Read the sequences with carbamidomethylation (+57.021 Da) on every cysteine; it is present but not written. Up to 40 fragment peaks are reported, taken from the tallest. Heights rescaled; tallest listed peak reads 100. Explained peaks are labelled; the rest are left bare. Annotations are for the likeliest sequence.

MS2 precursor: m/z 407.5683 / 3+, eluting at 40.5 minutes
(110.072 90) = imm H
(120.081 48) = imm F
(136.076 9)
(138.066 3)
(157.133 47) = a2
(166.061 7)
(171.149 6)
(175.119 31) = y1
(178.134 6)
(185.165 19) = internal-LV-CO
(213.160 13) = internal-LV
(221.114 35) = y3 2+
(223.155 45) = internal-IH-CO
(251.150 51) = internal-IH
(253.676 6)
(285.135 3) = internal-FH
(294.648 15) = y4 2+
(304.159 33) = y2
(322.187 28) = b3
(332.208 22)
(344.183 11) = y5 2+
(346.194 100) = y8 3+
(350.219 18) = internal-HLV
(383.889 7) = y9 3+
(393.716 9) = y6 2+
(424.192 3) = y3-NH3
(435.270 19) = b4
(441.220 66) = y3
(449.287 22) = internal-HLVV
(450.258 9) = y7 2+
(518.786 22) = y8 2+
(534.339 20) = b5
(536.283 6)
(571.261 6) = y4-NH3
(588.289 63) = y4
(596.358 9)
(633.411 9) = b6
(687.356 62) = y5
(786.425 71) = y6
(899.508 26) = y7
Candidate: AIHLVVFHER (confident, 99%)
Elemental formula: C57H89N17O13 | Precursor mass error: +0.4 ppm | Bonds covered: 9 of 9 | Source protein: Ribitol-5-phosphate transferase FKTN (FKTN, O75072) | Position in protein: 170-179 | Organism: Homo sapiens | Precursor neutral mass: 1219.683 Da

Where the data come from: The sample analysed here came from Homo sapiens. Peptides were fragmented with HCD.